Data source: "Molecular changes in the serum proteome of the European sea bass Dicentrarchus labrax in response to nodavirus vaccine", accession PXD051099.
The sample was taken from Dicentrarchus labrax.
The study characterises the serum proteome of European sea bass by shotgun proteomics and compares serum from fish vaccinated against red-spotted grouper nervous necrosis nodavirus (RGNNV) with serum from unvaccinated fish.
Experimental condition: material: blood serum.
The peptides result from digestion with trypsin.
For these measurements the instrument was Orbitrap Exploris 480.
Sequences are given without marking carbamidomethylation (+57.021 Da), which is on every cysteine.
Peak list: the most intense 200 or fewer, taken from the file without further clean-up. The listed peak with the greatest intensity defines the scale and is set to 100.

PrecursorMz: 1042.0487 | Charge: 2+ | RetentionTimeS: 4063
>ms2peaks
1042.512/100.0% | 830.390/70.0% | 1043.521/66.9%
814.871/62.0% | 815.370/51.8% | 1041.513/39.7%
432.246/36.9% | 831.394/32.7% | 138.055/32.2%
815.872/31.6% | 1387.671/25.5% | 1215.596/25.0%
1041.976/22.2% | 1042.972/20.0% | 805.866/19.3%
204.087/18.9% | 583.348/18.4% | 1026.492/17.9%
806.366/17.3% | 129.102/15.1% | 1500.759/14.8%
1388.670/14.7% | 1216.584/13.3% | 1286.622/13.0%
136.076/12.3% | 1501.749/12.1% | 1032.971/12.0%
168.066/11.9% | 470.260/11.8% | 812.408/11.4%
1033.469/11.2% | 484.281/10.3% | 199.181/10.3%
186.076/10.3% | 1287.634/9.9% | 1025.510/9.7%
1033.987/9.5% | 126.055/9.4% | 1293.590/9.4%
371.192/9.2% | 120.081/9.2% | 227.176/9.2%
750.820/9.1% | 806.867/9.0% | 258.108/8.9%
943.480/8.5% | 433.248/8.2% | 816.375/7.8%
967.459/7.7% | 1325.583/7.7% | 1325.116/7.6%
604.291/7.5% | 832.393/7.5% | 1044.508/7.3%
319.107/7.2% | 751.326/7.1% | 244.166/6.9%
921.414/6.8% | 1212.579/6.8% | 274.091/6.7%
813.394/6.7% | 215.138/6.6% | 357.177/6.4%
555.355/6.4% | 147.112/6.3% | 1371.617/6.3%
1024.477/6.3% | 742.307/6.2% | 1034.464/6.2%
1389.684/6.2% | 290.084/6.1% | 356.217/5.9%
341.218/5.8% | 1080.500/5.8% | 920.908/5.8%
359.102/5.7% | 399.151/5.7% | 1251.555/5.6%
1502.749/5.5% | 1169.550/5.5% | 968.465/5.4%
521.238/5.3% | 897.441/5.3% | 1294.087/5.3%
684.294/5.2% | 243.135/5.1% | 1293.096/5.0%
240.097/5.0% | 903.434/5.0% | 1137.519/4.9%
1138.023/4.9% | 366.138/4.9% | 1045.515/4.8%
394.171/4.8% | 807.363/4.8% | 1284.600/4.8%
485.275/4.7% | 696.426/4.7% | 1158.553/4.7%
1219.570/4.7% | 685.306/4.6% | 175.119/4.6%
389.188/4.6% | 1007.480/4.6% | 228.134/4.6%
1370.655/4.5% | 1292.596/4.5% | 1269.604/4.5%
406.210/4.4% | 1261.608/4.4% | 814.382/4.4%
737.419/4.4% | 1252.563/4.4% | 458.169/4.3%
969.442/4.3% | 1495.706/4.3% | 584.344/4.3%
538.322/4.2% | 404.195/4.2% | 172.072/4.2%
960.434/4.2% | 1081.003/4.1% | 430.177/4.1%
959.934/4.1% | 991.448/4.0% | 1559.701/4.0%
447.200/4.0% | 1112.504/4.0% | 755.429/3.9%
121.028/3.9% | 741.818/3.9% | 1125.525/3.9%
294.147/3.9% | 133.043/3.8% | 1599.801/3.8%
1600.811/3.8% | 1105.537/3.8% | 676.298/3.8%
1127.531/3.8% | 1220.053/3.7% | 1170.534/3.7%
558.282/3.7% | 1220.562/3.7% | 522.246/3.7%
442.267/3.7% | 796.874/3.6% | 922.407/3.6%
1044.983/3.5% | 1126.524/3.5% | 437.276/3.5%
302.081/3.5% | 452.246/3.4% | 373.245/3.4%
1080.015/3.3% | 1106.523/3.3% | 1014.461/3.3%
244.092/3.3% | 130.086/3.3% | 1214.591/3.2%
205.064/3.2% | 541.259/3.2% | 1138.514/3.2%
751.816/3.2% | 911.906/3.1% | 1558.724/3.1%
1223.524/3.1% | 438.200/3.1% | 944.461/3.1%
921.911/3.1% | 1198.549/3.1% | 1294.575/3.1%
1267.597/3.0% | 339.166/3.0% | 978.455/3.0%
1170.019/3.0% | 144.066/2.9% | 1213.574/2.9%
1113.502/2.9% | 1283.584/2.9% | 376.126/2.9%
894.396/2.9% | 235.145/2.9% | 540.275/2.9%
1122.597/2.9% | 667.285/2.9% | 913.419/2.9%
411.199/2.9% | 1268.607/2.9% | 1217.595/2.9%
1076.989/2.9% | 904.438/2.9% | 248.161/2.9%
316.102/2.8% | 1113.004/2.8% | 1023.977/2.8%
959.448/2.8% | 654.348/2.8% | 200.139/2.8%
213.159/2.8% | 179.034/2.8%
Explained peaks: {"147.112": "y(1) +K", "248.161": "y(2) +T", "432.246": "y(4) +PS", "604.291": "y(6) +GD", "830.390": "y(8) +PE", "943.480": "y(9) +I", "1044.508": "y(10) +T", "1158.553": "y(11) +N", "1215.596": "y(12) +G", "1286.622": "y(13) +A", "1387.671": "y(14) +T", "1500.759": "y(15) +I", "1599.801": "y(16) +V", "227.176": "b(2) +IL", "356.217": "b(3) +E", "484.281": "b(4) +Q", "583.348": "b(5) +V", "696.426": "b(6) +I", "129.102": "y(1)-H2O", "130.086": "y(1)-NH3", "1026.492": "y(10)-H2O", "1198.549": "y(12)-NH3", "1269.604": "y(13)-NH3", "1370.655": "y(14)-NH3", "1122.597": "b(11)-H2O", "199.181": "a(2)", "339.166": "int. EQV-H2O", "341.218": "int. QVI", "357.177": "int. EQV", "371.192": "int. LEQ", "399.151": "int. PEGD", "442.267": "int. QVIT", "470.260": "int. LEQV", "433.248": "y(4) iso1", "831.394": "y(8) iso1", "832.393": "y(8) iso2", "1045.515": "y(10) iso1", "1287.634": "y(13) iso1", "1388.670": "y(14) iso1", "1389.684": "y(14) iso2", "1600.811": "y(16) iso1"}
Putative peptide: ILEQVITAGNTIPEGDPSTK (99%)
Calculated mass: 2082.0845 Da
Error: -0.8 ppm
Share of listed intensity explained: 28%
Bond coverage: 15 of 19
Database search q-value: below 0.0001
Species: Dicentrarchus labrax
Observed mass: 2082.083 Da